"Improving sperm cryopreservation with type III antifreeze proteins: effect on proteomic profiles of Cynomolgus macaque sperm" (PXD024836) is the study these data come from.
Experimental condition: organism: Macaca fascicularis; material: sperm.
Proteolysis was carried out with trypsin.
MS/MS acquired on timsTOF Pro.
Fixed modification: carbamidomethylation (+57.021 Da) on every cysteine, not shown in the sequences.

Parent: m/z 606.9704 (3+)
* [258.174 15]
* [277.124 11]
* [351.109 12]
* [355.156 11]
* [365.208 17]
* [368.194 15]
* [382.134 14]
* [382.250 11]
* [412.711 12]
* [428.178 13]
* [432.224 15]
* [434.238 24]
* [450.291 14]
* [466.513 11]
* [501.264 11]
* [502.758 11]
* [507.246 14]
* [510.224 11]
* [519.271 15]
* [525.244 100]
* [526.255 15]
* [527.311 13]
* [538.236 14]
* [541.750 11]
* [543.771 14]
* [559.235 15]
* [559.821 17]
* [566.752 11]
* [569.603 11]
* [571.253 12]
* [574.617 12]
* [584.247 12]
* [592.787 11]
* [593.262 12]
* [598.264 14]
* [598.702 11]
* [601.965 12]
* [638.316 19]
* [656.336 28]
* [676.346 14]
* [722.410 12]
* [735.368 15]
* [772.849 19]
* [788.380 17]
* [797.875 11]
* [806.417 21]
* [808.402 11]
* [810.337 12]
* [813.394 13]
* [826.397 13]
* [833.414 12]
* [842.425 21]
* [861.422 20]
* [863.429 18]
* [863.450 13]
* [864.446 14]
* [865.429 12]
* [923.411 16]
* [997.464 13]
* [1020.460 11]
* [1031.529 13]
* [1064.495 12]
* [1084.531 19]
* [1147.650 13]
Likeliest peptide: PPGLCPLAGNSVHEDKK
ID confidence: 0.99
Also possible: none
Modifications: only the fixed ones
Molecular formula: C78H127N23O25S
Calculated monoisotopic mass: 1817.9094 Da
Precursor error: -11.0 ppm
Share of listed intensity explained: 43%
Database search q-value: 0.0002
Observed mass: 1817.889 Da
Termini: one end was not made by the enzyme
Residues whose order the peaks leave open: P2-L4, P6-L7, E14-D15
Explained peaks:
* [258.174 15] [y2-NH3]
* [277.124 11] [none]
* [351.109 12] [none]
* [355.156 11] [none]
* [365.208 17] [b4]
* [368.194 15] [none]
* [382.134 14] [int. HED]
* [382.250 11] [none]
* [412.711 12] [y7-H2O^2+]
* [428.178 13] [none]
* [432.224 15] [none]
* [434.238 24] [none]
* [450.291 14] [none]
* [466.513 11] [none]
* [501.264 11] [y4-H2O]
* [502.758 11] [none]
* [507.246 14] [y9^2+]
* [510.224 11] [int. HEDK]
* [519.271 15] [y4]
* [525.244 100] [b5]
* [526.255 15] [none]
* [527.311 13] [none]
* [538.236 14] [none]
* [541.750 11] [none]
* [543.771 14] [none]
* [559.235 15] [none]
* [559.821 17] [none]
* [566.752 11] [none]
* [569.603 11] [none]
* [571.253 12] [none]
* [574.617 12] [y16^3+]
* [584.247 12] [none]
* [592.787 11] [none]
* [593.262 12] [none]
* [598.264 14] [none]
* [598.702 11] [none]
* [601.965 12] [none]
* [638.316 19] [y5-H2O]
* [656.336 28] [y5]
* [676.346 14] [none]
* [722.410 12] [none]
* [735.368 15] [b7]
* [772.849 19] [b15^2+]
* [788.380 17] [none]
* [797.875 11] [none]
* [806.417 21] [b8]
* [808.402 11] [none]
* [810.337 12] [none]
* [813.394 13] [none]
* [826.397 13] [none]
* [833.414 12] [none]
* [842.425 21] [y7]
* [861.422 20] [y16^2+]
* [863.429 18] [none]
* [863.450 13] [b9]
* [864.446 14] [b9 isotope]
* [865.429 12] [none]
* [923.411 16] [none]
* [997.464 13] [none]
* [1020.460 11] [none]
* [1031.529 13] [none]
* [1064.495 12] [b11]
* [1084.531 19] [y10]
* [1147.650 13] [none]